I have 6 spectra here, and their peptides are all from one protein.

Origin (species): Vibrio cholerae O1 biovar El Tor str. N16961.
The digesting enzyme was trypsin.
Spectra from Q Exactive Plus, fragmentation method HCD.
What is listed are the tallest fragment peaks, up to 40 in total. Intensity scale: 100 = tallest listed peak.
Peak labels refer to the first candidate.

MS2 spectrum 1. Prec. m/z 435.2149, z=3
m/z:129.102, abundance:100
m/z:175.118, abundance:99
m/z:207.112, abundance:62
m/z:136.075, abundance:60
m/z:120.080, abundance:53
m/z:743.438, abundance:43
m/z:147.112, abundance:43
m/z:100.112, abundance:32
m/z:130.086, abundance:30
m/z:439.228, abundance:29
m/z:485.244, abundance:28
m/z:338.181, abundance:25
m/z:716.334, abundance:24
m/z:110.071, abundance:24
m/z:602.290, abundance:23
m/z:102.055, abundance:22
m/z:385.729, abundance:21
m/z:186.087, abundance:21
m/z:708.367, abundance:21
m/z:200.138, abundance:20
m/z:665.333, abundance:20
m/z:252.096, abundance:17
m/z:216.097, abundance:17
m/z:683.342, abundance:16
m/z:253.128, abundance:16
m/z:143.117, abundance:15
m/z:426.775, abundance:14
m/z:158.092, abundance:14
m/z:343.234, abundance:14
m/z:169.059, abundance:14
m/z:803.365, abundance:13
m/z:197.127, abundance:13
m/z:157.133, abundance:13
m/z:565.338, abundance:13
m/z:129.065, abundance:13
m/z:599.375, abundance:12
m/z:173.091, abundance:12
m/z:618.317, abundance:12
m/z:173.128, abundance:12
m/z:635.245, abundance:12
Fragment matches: immonium Y = 136.075 | y1-NH3+ = 158.092 | b2+ = 173.091 | y1+ = 175.118 | y2+ = 338.181 | y3+ = 439.228 | y4+ = 602.290 | y5+ = 716.334 | y6+ = 803.365
Candidate: ATTNISNYTYR
Probability correct: 0.99

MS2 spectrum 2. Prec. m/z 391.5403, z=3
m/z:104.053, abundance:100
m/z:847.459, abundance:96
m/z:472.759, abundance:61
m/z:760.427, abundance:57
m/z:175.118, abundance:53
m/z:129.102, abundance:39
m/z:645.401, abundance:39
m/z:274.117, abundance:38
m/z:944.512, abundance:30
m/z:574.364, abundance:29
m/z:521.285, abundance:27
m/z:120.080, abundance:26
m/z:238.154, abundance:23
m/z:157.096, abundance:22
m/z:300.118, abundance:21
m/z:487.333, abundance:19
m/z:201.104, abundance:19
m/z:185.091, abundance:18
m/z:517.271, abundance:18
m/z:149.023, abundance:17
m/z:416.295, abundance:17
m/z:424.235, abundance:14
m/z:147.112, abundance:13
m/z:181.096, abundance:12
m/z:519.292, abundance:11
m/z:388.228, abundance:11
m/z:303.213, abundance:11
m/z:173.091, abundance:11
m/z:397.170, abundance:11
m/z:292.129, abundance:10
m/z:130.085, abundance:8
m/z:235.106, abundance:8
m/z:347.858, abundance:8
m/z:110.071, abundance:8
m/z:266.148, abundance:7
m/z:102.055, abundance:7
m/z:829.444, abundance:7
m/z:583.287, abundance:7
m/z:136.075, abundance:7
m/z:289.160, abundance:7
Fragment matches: immonium M = 104.053 | PS-CO internal = 157.096 | y1+ = 175.118 | PS internal = 185.091 | a2+ = 201.104 | PSD internal = 300.118 | y2+ = 303.213 | y10+++ = 347.858 | PPSD internal = 397.170 | y3+ = 416.295 | y8++ = 424.235 | y9++ = 472.759 | y4+ = 487.333 | y10++ = 521.285 | y5+ = 574.364 | y6+ = 645.401 | y7+ = 760.427 | y8-H2O+ = 829.444 | y8+ = 847.459 | y9+ = 944.512
Candidate: MPPSDASALKR
Probability correct: 0.99

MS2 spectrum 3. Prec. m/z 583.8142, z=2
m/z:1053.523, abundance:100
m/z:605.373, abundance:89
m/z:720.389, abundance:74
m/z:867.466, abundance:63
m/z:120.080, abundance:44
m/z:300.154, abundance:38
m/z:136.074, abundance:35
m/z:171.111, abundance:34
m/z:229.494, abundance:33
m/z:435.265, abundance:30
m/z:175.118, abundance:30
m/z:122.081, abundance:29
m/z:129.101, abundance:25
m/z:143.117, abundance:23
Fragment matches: immonium F = 120.080 | a2+ = 143.117 | b2+ = 171.111 | y1+ = 175.118 | b3+ = 300.154 | y3+ = 435.265 | y5+ = 605.373 | y6+ = 720.389 | y7+ = 867.466 | y9+ = 1053.523
Candidate: LGEFDGLFIR
Probability correct: 0.99

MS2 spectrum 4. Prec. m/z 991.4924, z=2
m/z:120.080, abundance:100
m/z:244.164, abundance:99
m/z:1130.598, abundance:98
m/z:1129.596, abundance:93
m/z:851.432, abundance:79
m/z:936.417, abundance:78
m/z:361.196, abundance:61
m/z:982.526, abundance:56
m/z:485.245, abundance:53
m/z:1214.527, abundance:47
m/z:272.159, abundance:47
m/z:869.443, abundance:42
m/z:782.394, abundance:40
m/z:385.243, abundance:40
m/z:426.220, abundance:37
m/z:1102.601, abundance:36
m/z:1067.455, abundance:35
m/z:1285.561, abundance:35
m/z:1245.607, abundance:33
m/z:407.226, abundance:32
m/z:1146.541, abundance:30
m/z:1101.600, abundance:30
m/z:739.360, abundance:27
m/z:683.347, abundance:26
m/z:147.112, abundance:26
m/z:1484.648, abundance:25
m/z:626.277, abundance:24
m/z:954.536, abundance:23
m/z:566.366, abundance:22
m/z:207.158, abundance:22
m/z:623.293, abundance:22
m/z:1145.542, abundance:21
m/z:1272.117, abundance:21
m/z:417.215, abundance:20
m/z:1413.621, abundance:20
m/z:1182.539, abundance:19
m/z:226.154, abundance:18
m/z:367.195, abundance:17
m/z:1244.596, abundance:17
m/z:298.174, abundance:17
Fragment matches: immonium F = 120.080 | a3+ = 244.164 | b3+ = 272.159 | y2+ = 361.196 | b4+ = 385.243 | y4+ = 623.293 | y7+ = 936.417 | y8+ = 1067.455 | y9+ = 1214.527 | y10+ = 1285.561 | y11+ = 1413.621 | y12+ = 1484.648
Candidate: SALILAQAFMPTDFDWR
Probability correct: 0.99

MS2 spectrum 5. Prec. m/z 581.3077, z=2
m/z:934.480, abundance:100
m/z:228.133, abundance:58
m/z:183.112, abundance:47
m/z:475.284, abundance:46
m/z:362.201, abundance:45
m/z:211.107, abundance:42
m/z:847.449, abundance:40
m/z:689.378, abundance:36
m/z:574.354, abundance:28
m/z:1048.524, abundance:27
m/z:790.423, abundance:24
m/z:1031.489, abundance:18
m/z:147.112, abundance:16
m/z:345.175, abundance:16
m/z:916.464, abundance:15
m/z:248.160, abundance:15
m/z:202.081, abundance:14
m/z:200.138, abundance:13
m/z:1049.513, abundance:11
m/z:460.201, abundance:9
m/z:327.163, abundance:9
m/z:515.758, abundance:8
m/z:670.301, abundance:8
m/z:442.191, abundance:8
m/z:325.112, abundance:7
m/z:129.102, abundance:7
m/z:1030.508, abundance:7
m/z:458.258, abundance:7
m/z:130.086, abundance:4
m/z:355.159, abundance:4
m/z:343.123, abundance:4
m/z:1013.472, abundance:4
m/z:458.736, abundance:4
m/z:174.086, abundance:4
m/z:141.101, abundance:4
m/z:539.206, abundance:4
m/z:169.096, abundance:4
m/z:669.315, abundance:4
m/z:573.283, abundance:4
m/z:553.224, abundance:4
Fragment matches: y1-H2O+ = 129.102 | y1-NH3+ = 130.086 | y1+ = 147.112 | NS-CO internal = 174.086 | a2+ = 200.138 | NS internal = 202.081 | b2-NH3+ = 211.107 | b2+ = 228.133 | y2+ = 248.160 | y3-NH3+ = 345.175 | b4-NH3+ = 355.159 | y3+ = 362.201 | y4-NH3+ = 458.258 | y9-H2O++ = 458.736 | y4+ = 475.284 | y10-H2O++ = 515.758 | y5+ = 574.354 | b7-H2O+ = 669.315 | b7-NH3+ = 670.301 | y6+ = 689.378 | y7+ = 790.423 | y8+ = 847.449 | y9-H2O+ = 916.464 | y9+ = 934.480 | y10-H2O+ = 1030.508 | y10-NH3+ = 1031.489 | y10+ = 1048.524
Candidate: LNSGTDVINTK
Probability correct: 0.99

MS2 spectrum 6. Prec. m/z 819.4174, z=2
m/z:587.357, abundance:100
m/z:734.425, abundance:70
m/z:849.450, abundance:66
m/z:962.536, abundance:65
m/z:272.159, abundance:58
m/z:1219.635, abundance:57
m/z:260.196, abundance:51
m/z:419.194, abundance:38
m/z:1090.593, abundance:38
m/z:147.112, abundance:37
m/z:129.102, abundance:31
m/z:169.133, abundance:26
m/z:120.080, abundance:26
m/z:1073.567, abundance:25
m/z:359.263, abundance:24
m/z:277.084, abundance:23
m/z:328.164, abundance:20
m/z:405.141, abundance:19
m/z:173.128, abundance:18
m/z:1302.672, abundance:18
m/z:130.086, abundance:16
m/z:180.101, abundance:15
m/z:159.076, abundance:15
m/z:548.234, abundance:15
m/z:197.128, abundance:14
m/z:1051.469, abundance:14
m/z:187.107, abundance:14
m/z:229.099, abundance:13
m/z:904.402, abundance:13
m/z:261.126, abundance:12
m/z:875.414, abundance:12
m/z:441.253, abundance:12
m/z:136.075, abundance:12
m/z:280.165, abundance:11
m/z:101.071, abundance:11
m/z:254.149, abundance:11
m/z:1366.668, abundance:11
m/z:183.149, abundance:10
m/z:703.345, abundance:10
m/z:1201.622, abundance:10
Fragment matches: immonium Q = 101.071 | immonium F = 120.080 | y1-H2O+ = 129.102 | y1-NH3+ = 130.086 | y1+ = 147.112 | b2+ = 159.076 | PM internal = 229.099 | b3-H2O+ = 254.149 | y2+ = 260.196 | LM(ox) internal = 261.126 | b3+ = 272.159 | M(ox)E internal = 277.084 | y3+ = 359.263 | M(ox)EQ internal = 405.141 | b4+ = 419.194 | PMVL internal = 441.253 | b5+ = 548.234 | y5+ = 587.357 | y6+ = 734.425 | y7+ = 849.450 | b8+ = 904.402 | y8+ = 962.536 | b9+ = 1051.469 | y9-NH3+ = 1073.567 | y9+ = 1090.593 | y10-H2O+ = 1201.622 | y10+ = 1219.635 | y11-CH4SO+ = 1302.672 | y11+ = 1366.668
Candidate: TGLM(ox)EQLDFPMVLK
Probability correct: 0.99

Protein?
Ribosomal protein S6 modification protein-related protein (VC_2333, Q9KPN3).

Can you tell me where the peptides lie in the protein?
LNSGTDVINTK (96-106), MPPSDASALKR (200-210), LGEFDGLFIR (233-242), ATTNISNYTYR (243-253), TGLMEQLDFPMVLK (307-320), SALILAQAFMPTDFDWR (350-366).

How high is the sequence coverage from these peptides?
74 of 483 residues; coverage 15%.